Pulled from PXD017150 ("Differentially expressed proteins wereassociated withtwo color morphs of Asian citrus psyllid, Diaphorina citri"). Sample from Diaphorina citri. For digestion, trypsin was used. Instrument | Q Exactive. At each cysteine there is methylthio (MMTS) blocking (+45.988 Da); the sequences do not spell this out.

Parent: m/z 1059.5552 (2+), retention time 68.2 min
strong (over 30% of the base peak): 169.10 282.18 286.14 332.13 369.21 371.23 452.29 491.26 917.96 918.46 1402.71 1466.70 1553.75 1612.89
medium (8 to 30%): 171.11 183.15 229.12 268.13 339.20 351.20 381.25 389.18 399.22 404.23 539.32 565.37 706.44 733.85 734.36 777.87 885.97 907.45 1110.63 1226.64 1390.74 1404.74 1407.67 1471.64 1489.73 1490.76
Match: VALPALSPTMEM[+15.9949]GTIVSWAK, probability 50%; or VALPALSPTM[+15.9949]EMGTIVSWAK, probability 40%
Too few site-determining ions to place the modification firmly.
Protein's organism: Diaphorina citri
Matched peaks, taking the likeliest candidate: 1466.70 is y13; 918.46 is y17++ isotope; 282.18 is ALP internal; 917.96 is y17++; 1402.71 is y13-CH4SO; 369.21 is PALS internal; 452.29 is b5; 286.14 is SPT internal; 371.23 is GTIV internal; 491.26 is y4; 734.36 is y13++ isotope; 171.11 is b2; 1489.73 is y14-CH4SO; 733.85 is y13++; 399.22 is LSPT internal; 565.37 is b6; 381.25 is b4; 268.13 is SPT-H2O internal; 404.23 is y3